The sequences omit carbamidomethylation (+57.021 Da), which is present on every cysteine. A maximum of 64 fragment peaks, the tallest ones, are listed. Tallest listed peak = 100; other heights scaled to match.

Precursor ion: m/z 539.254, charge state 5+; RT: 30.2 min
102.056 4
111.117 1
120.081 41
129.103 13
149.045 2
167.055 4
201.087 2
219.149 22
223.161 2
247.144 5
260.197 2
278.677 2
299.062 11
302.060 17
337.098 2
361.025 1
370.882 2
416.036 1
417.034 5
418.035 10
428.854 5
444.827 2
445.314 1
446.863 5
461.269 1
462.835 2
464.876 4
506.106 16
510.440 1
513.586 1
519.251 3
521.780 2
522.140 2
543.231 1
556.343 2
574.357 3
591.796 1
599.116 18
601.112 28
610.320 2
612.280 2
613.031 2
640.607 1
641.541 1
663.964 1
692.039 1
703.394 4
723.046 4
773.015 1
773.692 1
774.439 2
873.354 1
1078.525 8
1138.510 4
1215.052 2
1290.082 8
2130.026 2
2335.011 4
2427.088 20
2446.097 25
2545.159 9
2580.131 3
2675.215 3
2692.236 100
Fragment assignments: y(2) +KL 260.197, y(4) +GK 445.314, y(4)++ 223.161, y(5) +E 574.357, y(6) +E 703.394, y(7) +A 774.439, y(10)++ +TCF 591.796, y(19)+++ 773.015, y(20) +E 2446.097, y(21) +V 2545.159, b(2) +FV 247.144, b(9) 1138.510, b(16)+++ 663.964, y(5)-H2O 556.343, y(5)-H2O++ 278.677, y(20)-NH3++ 1215.052, a(2) 219.149, precursor 2692.236, imm E 102.056, imm F 120.081
Leading candidate: FVEKCCKADDKETCFAEEGKKL (prob. 0.90)
Elemental formula: C114H182N30O39S3 | Backbone bonds with an ion: 10 of 21 | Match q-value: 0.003 | Residues the ladder does not order: K4-D9, D10-E12, T13-F15, G19-K20, K21-L22

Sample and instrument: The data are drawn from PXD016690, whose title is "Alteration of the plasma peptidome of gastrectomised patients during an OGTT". Species: Homo sapiens. Sample conditions: material: blood plasma; extract: acetonitrile precipitation and HLB solid-phase extraction (peptides). Proteolytic digestion was not part of the sample preparation. The spectra were recorded on Q Exactive.